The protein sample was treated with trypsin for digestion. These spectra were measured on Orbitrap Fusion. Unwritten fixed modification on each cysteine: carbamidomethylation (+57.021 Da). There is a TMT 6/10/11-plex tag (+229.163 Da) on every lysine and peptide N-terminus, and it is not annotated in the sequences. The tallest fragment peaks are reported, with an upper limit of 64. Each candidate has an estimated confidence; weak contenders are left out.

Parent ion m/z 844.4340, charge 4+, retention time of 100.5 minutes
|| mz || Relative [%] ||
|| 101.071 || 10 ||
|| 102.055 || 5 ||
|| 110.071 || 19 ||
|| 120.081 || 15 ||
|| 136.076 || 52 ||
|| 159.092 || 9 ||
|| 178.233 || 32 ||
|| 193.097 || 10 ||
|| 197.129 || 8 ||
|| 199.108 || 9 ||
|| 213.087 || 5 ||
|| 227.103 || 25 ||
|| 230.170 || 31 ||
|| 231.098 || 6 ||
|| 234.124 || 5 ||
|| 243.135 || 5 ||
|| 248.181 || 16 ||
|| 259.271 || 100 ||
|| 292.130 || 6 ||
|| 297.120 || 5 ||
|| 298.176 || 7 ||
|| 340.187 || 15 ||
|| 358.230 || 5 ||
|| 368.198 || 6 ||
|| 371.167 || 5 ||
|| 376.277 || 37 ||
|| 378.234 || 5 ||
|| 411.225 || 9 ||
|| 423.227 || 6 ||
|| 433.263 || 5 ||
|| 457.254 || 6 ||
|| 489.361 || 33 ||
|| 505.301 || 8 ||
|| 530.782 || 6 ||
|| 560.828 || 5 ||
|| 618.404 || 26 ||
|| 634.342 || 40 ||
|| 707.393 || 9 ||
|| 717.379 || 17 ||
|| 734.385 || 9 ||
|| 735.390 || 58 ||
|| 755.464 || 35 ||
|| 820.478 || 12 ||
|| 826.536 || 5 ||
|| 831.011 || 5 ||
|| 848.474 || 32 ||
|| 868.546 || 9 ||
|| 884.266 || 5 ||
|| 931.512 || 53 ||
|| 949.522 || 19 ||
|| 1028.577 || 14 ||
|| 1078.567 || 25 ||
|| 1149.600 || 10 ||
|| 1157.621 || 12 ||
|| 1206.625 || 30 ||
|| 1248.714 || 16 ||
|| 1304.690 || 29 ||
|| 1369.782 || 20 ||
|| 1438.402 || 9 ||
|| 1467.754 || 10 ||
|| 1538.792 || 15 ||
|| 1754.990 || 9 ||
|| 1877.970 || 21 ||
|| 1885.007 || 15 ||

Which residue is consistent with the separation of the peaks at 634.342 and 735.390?
The separation is 101.048, consistent with threonine (T) at residue mass 101.048.

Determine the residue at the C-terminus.
Lysine, K.

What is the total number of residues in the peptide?
25 residues long.

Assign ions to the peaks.
376.28: y1 +K; 489.36: y2 +L; 618.40: y3 +E; 755.46: y4 +H; 378.23: y4^2+; 868.55: y5 +L; 1028.58: y6 +C; 1157.62: y7 +E; 1304.69: y8 +F; 1467.75: y9 +Y; 734.39: y9^2+; 1538.79: y10 +A; 1877.97: y13 +PEL; 358.23: b2 +AG; 505.30: b3 +F; 634.34: b4 +E; 735.39: b5 +T; 848.47: b6 +L; 949.52: b7 +T; 1078.57: b8 +E; 1149.60: b9 +A; 1206.63: b10 +G; 717.38: b5-H2O; 931.51: b7-H2O; 707.39: a5; 820.48: a6; 199.11: int(PE-CO); 213.09: int(ET-H2O); 227.10: int(PE); 231.10: int(ET); 243.14: int(EL); 292.13: int(YQ); 340.19: int(PEL); 411.23: int(PELA); 101.07: Imm-Q; 102.06: Imm-E; 110.07: Imm-H; 120.08: Imm-F; 136.08: Imm-Y; 230.17: cleaved tag

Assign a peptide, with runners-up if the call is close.
1. AGFETLTEAGYQPELAYFECLHELK (0.99)

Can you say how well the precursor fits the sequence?
Calculation gives m/z 844.4309, hence an error of +3.6 ppm.

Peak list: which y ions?
y1, y2, y3, y4, y5, y6, y7, y8, y9, y10 and y13.